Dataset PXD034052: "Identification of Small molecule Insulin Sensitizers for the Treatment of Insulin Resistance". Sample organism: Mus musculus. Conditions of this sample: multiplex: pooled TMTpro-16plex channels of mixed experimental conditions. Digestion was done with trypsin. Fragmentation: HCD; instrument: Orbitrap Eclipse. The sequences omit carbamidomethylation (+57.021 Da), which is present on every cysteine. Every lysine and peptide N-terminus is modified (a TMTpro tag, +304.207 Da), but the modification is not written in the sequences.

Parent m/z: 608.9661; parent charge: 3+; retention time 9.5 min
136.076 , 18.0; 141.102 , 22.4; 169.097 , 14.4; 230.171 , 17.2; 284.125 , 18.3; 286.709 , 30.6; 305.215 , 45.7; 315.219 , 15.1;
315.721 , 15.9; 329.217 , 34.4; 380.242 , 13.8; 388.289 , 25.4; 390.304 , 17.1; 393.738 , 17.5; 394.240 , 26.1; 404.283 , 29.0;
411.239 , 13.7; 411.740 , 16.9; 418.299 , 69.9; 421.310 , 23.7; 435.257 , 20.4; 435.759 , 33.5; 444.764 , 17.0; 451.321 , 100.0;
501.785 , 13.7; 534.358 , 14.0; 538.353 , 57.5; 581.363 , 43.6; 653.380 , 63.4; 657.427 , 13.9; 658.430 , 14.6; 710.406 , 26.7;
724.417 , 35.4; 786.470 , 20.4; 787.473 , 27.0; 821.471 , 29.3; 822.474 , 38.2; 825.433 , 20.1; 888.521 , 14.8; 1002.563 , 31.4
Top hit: IYEDGDDDM[Oxidation]K (prob. 99%)
Precursor error: +1.1 ppm; Cleavages seen: 5 of 9; Neutral mass: 1823.876 Da; Stretches of unproven order: G5-M9
Peak assignments: [(451.321, "y1 +K"), (418.299, "b1 +I"), (581.363, "b2 +Y"), (710.406, "b3 +E"), (825.433, "b4 +D"), (534.358, "y2-64"), (390.304, "a1"), (136.076, "immonium Y"), (305.215, "whole tag")]